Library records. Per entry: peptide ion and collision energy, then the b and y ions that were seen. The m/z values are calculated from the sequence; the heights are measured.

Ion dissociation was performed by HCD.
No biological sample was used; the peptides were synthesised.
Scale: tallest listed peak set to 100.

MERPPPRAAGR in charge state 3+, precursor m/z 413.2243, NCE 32
175.119 46 y1
303.178 12 y3
314.188 10 y6^2
362.714 17 y7^2
374.215 22 y4
411.241 100 y8^2
417.191 26 b3
514.244 14 b4

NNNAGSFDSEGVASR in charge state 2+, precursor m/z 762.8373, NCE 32
175.119 7 y1
229.093 53 b2
262.151 11 y2
333.188 28 y3
343.136 30 b3
414.173 19 b4
432.257 4 y4
471.195 1 b5
489.278 26 y5
558.227 1 b6
591.773 1 y12^2
618.321 9 y6
705.353 41 y7
705.816 1 y14^2
820.380 42 y8
967.448 42 y9
1054.480 30 y10
1111.501 100 y11
1182.539 42 y12
1263.524 1 b13
1296.582 19 y13

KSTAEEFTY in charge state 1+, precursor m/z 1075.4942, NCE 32
182.081 3 y1
216.134 11 b2
283.129 17 y2
317.182 16 b3
388.219 32 b4
430.197 9 y3
517.262 73 b5
646.304 100 b6
793.373 84 b7
894.420 55 b8

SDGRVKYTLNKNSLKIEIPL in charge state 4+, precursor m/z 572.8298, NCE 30
132.102 10 y1
203.066 2 b2
229.155 100 y2
322.180 1 b6^2
342.239 1 y3
403.711 2 b7^2
416.189 1 b4
454.235 3 b8^2
459.581 1 b12^3
510.777 3 b9^2
515.257 2 b5
567.799 2 b10^2
568.985 7 b15^3
606.679 12 b16^3
631.846 6 b11^2
643.352 4 b6
649.693 30 b17^3
687.388 44 b18^3
688.868 2 b12^2
732.384 2 b13^2
788.926 7 b14^2
806.416 2 b7
852.973 7 b15^2
909.515 6 b16^2
974.037 6 b17^2
1020.547 1 b9

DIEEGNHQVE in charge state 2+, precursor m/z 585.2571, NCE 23
148.060 53 y1
229.118 75 b2
247.129 13 y2
342.159 1 y6^2
358.161 35 b3
406.680 4 y7^2
462.196 32 b8^2
471.202 41 y8^2
487.203 14 b4
511.731 28 b9^2
527.744 4 y9^2
544.225 3 b5
626.289 6 y5
658.268 1 b6
683.311 41 y6
795.327 11 b7
812.353 52 y7
923.385 45 b8
941.396 100 y8
1022.454 44 b9

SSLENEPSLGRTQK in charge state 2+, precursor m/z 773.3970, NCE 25
147.113 3 y1
275.171 3 y2
288.155 2 b3
376.219 2 y3
417.198 8 b4
531.241 3 b5
565.302 16 y10^2
589.342 18 y5
629.823 16 y11^2
660.284 27 b6
686.365 16 y12^2
729.881 3 y13^2
886.510 100 y8
1015.553 12 y9
1129.596 17 y10

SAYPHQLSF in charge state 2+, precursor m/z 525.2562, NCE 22
159.076 33 b2
166.086 47 y1
253.118 42 y2
322.140 24 b3
342.659 1 b6^2
364.690 2 y6^2
366.202 2 y3
399.201 5 b7^2
442.717 14 b8^2
446.222 59 y7^2
481.740 4 y8^2
494.261 3 y4
556.251 3 b5
631.320 10 y5
684.310 7 b6
728.373 100 y6
797.394 39 b7
884.426 39 b8
891.436 56 y7
962.473 2 y8

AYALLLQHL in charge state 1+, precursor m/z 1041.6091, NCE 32
235.108 20 b2
269.161 100 y2
306.145 89 b3
397.219 23 y3
419.229 86 b4
510.303 38 y4
532.313 76 b5
623.388 20 y5
645.397 33 b6
736.472 10 y6
773.456 10 b7
807.509 8 y7
910.515 18 b8